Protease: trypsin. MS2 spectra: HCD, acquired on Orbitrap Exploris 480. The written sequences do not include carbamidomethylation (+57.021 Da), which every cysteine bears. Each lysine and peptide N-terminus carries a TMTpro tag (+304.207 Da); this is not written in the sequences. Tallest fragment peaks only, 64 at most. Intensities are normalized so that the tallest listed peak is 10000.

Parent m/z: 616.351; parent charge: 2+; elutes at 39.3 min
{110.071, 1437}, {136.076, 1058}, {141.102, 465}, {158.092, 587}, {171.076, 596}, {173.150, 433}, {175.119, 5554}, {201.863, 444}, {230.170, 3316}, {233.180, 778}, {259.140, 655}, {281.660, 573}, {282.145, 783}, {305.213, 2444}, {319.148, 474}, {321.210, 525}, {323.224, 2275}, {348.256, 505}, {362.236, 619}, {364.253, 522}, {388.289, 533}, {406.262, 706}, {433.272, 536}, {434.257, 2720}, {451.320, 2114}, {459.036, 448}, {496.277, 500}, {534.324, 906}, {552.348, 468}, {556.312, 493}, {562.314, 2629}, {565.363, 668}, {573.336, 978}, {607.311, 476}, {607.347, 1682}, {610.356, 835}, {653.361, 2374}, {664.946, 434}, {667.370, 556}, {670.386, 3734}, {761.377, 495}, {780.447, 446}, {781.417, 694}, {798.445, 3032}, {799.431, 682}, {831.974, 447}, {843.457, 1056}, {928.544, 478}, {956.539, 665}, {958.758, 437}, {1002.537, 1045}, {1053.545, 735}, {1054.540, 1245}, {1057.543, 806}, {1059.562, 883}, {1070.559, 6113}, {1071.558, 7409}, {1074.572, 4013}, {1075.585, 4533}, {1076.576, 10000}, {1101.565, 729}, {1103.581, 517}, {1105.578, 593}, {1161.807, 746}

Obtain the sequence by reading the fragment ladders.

Precursor (2+) at m/z 616.351: neutral mass 1230.687 Da.

y series from the C-terminal end, starting value H2O + H+ (19.018):
y1 175.119: +156.101 = R
y? 573.336: +398.217 = unidentified residues
y? 670.386: +97.050 = P
y? 798.445: +128.059 = Q
The gap from the last y ion to the whole peptide (MH+) is 433.25, which corresponds to E with the terminal +304.21

The b series goes from the N-terminus, and its starting value is a proton (1.007):
b1 434.257: +433.250 = E with the terminal +304.21
b2 562.314: +128.057 = Q
b? 843.457: +281.143 = unidentified residues
b? 956.539: +113.082 = L/I
Taking water and the last b ion from MH+ leaves 257.15 = a mass that would fit R + T

Across the two ladders, b 843.457 to the complement of y 573.336: 184.09 = a mass that would fit P + S
Across the two ladders, b 956.539 to the complement of y 175.119: 101.04 = T

Result: EQP[184.09]LTR, incomplete where a mass is shown. Any L could be I.

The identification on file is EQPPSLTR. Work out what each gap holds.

Gap 184.09 -> PS (184.085)
Calculated mass 1230.689 Da; observed 1230.687 Da.

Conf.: high
Fragment ions: 158.092: y1-17 | 175.119: y1 | 259.140: y2-17 | 282.145: internal PPS | 305.213: intact tag | 406.262: a1 | 434.257: b1 | 496.277: internal PPSLT | 534.324: a2 | 556.312: y5-17 | 562.314: b2 | 573.336: y5 | 607.347: p-18^2 | 653.361: y6-17 | 670.386: y6 | 781.417: y7-17 | 798.445: y7 | 843.457: b5 | 928.544: a6 | 956.539: b6